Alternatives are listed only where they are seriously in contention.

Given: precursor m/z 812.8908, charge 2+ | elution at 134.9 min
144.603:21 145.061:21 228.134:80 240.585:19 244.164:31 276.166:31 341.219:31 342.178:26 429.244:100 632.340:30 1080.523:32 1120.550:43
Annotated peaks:
| m/z | ion |
|---|---|
| 276.166 | y2 |
| 632.340 | y5 |
| 1120.550 | y9 |
| 228.134 | b2 |
| 342.178 | b3 |
| 341.219 | IVQ internal |
Suggested sequence: LNNYTC[Carbamidomethyl]NIVQETR 90%
Modified residues: carbamidomethylation on C6
Molecular formula: C67H109N21O24S
Monoisotopic mass: 1623.7675 Da
Precursor mass error: -0.3 ppm
Intensity explained: 52%
Bond coverage: 5 of 12
Neutral mass: 1623.767 Da
Order taken from the database: L1-N2, T5-I8, V9-E11, T12-R13

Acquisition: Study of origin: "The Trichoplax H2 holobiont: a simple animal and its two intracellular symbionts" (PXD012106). Source organism: Trichoplax sp. H2. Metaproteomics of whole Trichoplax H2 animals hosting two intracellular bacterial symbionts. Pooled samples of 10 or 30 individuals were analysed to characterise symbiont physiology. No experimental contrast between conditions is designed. Protease used: trypsin. Instrument = Q Exactive; fragmentation = HCD.